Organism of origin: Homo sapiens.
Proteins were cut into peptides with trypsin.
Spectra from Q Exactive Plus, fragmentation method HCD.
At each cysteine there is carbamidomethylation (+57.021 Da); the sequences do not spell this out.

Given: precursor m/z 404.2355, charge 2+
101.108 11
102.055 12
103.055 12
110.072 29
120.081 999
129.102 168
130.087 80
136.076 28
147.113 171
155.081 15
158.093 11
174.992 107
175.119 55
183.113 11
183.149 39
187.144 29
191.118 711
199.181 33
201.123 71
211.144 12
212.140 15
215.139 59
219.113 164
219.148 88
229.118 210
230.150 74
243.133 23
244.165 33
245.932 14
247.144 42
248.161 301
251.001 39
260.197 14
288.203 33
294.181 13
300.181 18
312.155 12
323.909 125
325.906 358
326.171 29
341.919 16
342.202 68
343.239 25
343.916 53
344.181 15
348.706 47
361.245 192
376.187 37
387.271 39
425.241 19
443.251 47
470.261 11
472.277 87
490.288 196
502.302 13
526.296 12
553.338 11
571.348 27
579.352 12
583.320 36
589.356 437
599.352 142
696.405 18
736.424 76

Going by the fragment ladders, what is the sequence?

The precursor appears at m/z 404.2355 with charge 2+; its neutral mass is 806.456 Da.

y series | from C-terminus | start H2O + H+ (19.018):
y1 147.113: +128.095 = K
y2 248.161: +101.048 = T
y3 361.245: +113.084 = L/I
y4 490.288: +129.043 = E
y5 589.356: +99.068 = V
y6 736.424: +147.068 = F
The last y ion falls 71.04 short of MH+, which corresponds to A

The peptide comes out as AFVELTK, calculated mass 806.454 Da. The ladders do not distinguish L from I.

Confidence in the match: 99%
Annotation: 120.081 (F immonium); 191.118 (a2); 589.356 (y5); 248.161 (y2); 229.118 (internal-VE); 490.288 (y4); 361.245 (y3); 147.113 (y1); 129.102 (y1-H2O); 219.113 (b2); 219.148 (internal-FV-CO); 472.277 (y4-H2O); 130.087 (y1-NH3); 736.424 (y6); 230.150 (y2-H2O); 201.123 (internal-VE-CO); 342.202 (internal-VEL); 215.139 (internal-LT); 443.251 (internal-VELT); 247.144 (internal-FV); 376.187 (internal-FVE); 326.171 (internal-ELT-H2O); 187.144 (internal-LT-CO); 571.348 (y5-H2O); 243.133 (internal-EL); 344.181 (internal-ELT); 102.055 (E immonium); 101.108 (K immonium)